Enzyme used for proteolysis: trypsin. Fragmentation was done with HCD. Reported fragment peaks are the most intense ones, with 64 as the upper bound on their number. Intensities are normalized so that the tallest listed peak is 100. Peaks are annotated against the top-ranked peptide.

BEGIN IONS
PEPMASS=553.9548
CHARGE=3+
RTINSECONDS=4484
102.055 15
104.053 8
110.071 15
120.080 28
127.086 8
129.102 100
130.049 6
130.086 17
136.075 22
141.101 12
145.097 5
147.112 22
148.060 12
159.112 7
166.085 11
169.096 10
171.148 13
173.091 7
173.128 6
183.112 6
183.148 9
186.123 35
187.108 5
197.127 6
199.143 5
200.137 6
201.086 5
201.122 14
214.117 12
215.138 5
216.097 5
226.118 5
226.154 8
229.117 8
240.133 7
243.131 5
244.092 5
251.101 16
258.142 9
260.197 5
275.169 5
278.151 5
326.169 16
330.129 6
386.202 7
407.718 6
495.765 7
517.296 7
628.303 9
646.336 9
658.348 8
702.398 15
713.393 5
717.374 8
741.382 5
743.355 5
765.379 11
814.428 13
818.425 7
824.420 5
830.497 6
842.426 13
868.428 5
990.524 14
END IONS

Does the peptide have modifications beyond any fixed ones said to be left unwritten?
None to report.

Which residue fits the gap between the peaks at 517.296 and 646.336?
The gap amounts to 129.040; the matching residue is glutamate (E) at residue mass 129.043.

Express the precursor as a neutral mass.
1658.843 Da, found by subtracting 1.00728 from the m/z and multiplying the difference by 3.

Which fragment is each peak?
147.11 = y1 +K, 275.17 = y2 +Q, 517.30 = y4 +IE, 646.34 = y5 +E, 717.37 = y6 +A, 818.43 = y7 +T, 244.09 = b2 +NE, 628.30 = b5 +IRD, 741.38 = b6 +L, 842.43 = b7 +T, 129.10 = y1-H2O, 130.09 = y1-NH3, 258.14 = y2-NH3, 386.20 = y3-H2O, 824.42 = b7-H2O, 216.10 = a2, 713.39 = a6, 102.06 = imm. E

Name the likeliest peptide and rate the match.
#1 NEIRDLTTAEIEQK [very strong, 99%]

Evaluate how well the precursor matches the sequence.
The m/z should be 553.9565 in theory, so the error is -3.0 ppm.

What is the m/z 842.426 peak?
Peak m/z 842.426 -> b7: the first 7 residues (NEIRDLT), charge 1+.